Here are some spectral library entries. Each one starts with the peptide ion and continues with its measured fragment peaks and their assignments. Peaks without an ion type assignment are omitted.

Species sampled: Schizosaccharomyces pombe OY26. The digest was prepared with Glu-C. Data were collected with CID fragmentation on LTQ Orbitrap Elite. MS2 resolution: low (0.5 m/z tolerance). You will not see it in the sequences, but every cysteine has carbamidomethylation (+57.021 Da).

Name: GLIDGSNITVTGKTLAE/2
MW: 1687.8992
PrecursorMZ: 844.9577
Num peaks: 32
456.11 8 b5
561.27 8 y5
618.28 36 y6
619.31 10 y6 isotope
639.34 12 b7-H2O
657.28 7 b7
701.38 25 y7-H2O
703.44 7 y14++
719.36 100 y7
720.45 32 y7 isotope
742.39 16 a8
752.29 18 b8-H2O
753.34 24 b8-NH3
754.29 8 b8-NH3 isotope
762.56 33 b16-H2O++
770.39 26 b8
771.53 39 b16++
800.38 9 y8-H2O
818.35 16 y8
919.47 80 y9
942.52 11 a10
952.39 24 b10-H2O
970.52 23 b10
971.60 9 b10 isotope
1032.52 11 y10
1033.70 8 y10 isotope
1053.58 19 b11-H2O
1071.49 10 b11
1146.71 9 y11
1290.61 12 y13
1357.72 7 b14
1470.91 9 b15
Certainty: 0.99

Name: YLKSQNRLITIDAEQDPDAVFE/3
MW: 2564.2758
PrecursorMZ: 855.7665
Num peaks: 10
295.15 58 y2
559.23 22 b9++
677.40 20 y6
723.79 31 b12++
823.81 36 b14++
1051.28 26 b18++
1116.78 21 b9
1117.65 17 b9 isotope
1135.96 100 b20++ or y20-H2O++
1209.71 35 b21++
Certainty: 0.99

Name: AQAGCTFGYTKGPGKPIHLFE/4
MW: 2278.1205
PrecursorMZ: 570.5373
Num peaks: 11
199.93 4 b2
295.05 3 y2
515.39 3 y14+++
598.10 3 y16+++
651.43 8 y17+++
658.05 4 y5
670.62 20 b13++ or y18+++
694.28 100 y19+++
698.93 4 b14++
743.97 2 y13++
772.73 17 y14++
Certainty: 0.99

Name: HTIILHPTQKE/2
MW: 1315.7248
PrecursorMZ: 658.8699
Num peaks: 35
239.04 28 b2
276.16 14 y2
387.19 8 y3-NH3
404.10 7 y3
437.34 9 a4
447.30 14 b4-H2O
505.18 10 y4
560.37 19 b5-H2O
578.36 25 b5
579.43 7 b5 isotope
585.50 43 b10++
590.28 17 y10++
602.27 100 y5
603.25 23 y5 isotope
687.43 17 a6
697.36 75 b6-H2O
698.35 25 b6-H2O isotope
715.41 37 b6
716.40 16 b6 isotope
721.33 17 y6-H2O
739.29 32 y6
740.22 8 y6 isotope
852.45 26 y7
853.57 8 y7 isotope
895.55 12 b8-H2O
913.44 4 b8
965.45 21 y8
966.62 12 y8 isotope
1023.55 8 b9-H2O
1024.54 10 b9-NH3
1041.63 11 b9
1078.55 44 y9
1079.55 27 y9 isotope
1179.70 16 y10
1180.64 6 y10 isotope
Certainty: 0.99

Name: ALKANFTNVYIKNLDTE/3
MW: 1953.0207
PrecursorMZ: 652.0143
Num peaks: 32
249.03 12 y2
313.17 6 b3
346.12 10 y3-H2O
480.52 37 b9++
489.18 18 y8-H2O++
547.92 16 y9++
561.97 15 b10++
591.17 7 y5
603.23 19 b16+++
618.52 12 b11++
682.76 12 b12++
701.36 25 y6-H2O
719.33 39 y6
720.51 8 y6 isotope
739.51 7 b13++
796.17 85 b14++
814.41 28 y7-H2O
832.38 33 y7
833.36 7 y7 isotope
853.65 100 b15++
860.39 23 b8
861.41 10 b8 isotope
894.98 13 b16-H2O++
904.43 84 b16++
959.47 26 b9
960.40 13 b9 isotope
977.44 30 y8-H2O
978.36 12 y8-H2O isotope
995.43 37 y8
996.38 14 y8 isotope
1122.53 8 b10
1235.57 6 b11
Certainty: 0.99